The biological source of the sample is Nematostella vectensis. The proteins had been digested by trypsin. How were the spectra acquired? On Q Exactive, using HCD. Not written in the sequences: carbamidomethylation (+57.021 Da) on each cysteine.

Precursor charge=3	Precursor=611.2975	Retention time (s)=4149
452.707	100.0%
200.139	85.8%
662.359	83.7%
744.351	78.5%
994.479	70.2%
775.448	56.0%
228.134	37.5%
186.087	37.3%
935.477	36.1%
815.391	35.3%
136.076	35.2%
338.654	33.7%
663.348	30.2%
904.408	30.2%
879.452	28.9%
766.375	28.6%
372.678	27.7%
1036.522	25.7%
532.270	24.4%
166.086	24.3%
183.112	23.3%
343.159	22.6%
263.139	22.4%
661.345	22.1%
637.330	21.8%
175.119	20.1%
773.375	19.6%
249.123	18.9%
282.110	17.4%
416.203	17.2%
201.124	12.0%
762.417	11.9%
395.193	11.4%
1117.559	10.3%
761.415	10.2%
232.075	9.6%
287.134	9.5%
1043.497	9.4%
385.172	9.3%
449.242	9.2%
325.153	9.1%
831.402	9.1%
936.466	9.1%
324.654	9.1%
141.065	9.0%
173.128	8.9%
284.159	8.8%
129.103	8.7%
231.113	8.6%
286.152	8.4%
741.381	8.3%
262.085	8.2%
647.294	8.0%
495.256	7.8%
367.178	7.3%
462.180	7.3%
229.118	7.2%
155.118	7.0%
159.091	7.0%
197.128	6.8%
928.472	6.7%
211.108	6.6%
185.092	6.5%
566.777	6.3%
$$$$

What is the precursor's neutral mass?
Evaluating 3 × (m/z − 1.00728) gives 1830.871 Da.

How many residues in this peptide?
Residue count: 15.

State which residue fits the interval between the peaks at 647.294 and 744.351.
Here the gap is 97.057, a match for proline (P) with its residue mass of 97.053.

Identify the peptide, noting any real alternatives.
HQHCLLDIAPDEVER
Probability correct: 99%
Other possibilities: -

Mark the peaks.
{"175.12": "y1", "282.11": "b4++", "286.15": "y2-H2O", "287.13": "y2-NH3", "338.65": "b5++", "372.68": "y6++", "385.17": "b3-H2O", "395.19": "b6++", "452.71": "b7++", "532.27": "y4", "647.29": "y5", "744.35": "y6", "815.39": "y7", "904.41": "b7", "928.47": "y8", "1043.50": "y9"}

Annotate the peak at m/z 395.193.
The ion at m/z 395.193 is b6++, corresponding to the first 6 residues (HQHCLL), charge 2+.

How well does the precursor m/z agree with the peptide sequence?
Against the calculated m/z of 611.2967, the error is +1.3 ppm.

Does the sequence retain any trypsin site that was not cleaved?
Missed cleavages: none.